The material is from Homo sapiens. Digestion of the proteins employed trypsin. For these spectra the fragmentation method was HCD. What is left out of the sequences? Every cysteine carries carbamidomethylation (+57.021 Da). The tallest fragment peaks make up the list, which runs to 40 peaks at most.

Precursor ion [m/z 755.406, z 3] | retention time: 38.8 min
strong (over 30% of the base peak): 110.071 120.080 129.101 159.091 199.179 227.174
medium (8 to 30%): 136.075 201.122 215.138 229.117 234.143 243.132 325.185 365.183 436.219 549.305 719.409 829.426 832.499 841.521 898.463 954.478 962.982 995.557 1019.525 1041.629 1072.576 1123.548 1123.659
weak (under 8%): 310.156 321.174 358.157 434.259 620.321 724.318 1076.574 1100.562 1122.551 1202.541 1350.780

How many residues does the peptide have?
The peptide has 20 residues.

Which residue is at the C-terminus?
Lysine, K.

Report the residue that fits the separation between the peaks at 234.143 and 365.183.
With a residue mass of 131.040, methionine (M) matches the gap of 131.040.

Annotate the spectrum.
y1-H2O at 129.101; imm(Y) at 136.075; a2 at 199.179; IE-CO internal at 215.138; b2 at 227.174; y2 at 234.143; IE internal at 243.132; IED internal at 358.157; y3 at 365.183; y4 at 436.219; y5 at 549.305; y7 at 719.409; y8 at 832.499; y16++ at 898.463; y17-NH3++ at 954.478; y17++ at 962.982; y9 at 995.557; y18++ at 1019.525; b10-H2O at 1123.548; y10 at 1123.659; y12 at 1350.780

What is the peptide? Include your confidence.
ILIEDSDQNLKYLGLLAMSK
Confidence in the match: 0.99
Competing matches: nothing close

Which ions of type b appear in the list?
b2.